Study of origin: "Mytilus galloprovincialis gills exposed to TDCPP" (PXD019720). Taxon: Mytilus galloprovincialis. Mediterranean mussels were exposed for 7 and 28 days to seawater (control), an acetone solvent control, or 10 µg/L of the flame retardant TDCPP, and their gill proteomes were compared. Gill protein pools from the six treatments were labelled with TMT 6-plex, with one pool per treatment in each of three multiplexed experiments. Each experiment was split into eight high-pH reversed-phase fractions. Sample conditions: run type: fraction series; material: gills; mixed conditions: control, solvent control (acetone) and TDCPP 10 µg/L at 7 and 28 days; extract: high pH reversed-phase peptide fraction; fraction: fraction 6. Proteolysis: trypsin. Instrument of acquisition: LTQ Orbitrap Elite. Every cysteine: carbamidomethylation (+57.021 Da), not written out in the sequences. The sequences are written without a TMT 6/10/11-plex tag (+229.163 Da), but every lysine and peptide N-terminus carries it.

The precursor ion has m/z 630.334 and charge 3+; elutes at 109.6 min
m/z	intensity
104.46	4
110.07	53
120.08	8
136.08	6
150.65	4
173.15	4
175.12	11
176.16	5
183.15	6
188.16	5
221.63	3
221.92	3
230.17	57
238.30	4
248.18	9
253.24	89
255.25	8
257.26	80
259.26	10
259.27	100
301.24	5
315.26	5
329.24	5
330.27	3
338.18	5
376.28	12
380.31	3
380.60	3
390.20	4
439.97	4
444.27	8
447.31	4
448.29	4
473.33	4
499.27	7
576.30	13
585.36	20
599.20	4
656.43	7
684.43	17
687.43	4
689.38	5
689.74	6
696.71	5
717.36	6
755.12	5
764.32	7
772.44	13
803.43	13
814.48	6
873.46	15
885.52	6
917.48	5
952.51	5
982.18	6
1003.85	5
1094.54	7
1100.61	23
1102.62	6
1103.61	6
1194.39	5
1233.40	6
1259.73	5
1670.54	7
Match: CSVLNNVGVGNSNIGR (very likely, 90%)
PTMs: only the fixed ones | Molecular formula: C74[13C]4H134N25[15N]O26S | Monoisotopic mass: 1887.9788 Da | Share of listed intensity explained: 17% | Bonds covered: 8 of 15 | Protein: Hemicentin (MGAL_10B052986, A0A8B6GHQ6) | Protein positions: 3665-3680 | Measured neutral mass: 1887.980 Da
Explained peaks: 230.17 intact tag, 873.46 y9, 576.30 b3, 803.43 b5, 175.12 y1, 717.36 y7, 917.48 b6, 689.38 b4, 390.20 b1, 221.63 y4-NH3²⁺